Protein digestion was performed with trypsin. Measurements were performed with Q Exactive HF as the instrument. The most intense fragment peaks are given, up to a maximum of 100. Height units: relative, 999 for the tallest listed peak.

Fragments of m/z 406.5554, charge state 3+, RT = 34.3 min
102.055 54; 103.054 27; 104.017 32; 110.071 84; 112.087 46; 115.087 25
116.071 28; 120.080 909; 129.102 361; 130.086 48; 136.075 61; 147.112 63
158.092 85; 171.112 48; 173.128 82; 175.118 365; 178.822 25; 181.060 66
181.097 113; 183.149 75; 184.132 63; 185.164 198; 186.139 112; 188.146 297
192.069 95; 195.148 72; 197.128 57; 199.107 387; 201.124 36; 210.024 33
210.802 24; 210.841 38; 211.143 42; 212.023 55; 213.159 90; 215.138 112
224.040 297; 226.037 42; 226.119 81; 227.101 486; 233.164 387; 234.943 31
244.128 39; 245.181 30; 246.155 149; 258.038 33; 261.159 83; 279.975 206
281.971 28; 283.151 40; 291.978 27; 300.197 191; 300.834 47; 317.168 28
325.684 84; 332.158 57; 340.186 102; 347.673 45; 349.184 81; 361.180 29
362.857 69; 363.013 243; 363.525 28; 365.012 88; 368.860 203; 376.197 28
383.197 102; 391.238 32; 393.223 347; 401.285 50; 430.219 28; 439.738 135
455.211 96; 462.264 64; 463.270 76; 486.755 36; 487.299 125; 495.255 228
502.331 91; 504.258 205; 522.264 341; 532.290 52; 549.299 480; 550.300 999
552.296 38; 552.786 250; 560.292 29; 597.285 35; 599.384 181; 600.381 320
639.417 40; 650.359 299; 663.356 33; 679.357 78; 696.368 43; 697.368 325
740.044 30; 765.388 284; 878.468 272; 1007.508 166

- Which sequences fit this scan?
  LPELDKEFAR
How sure: very strong

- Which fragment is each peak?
  imm(E) 102.06 | imm(R-NH3) 112.09 | imm(F) 120.08 | y1-NH3 158.09 | y1 175.12 | a2 183.15 | b2 211.14 | y2 246.16 | y5-NH3++ 317.17 | y5++ 325.68 | b3 340.19 | y9+++ 368.86 | y3-NH3 376.20 | y6++ 383.20 | y3 393.22 | y7++ 439.74 | int. PELD 455.21 | b8++ 486.76 | y8-H2O++ 495.26 | y8++ 504.26 | y4 522.26 | y9++ 552.79 | y5 650.36 | b6-NH3 679.36 | y6 765.39 | y7 878.47 | y8 1007.51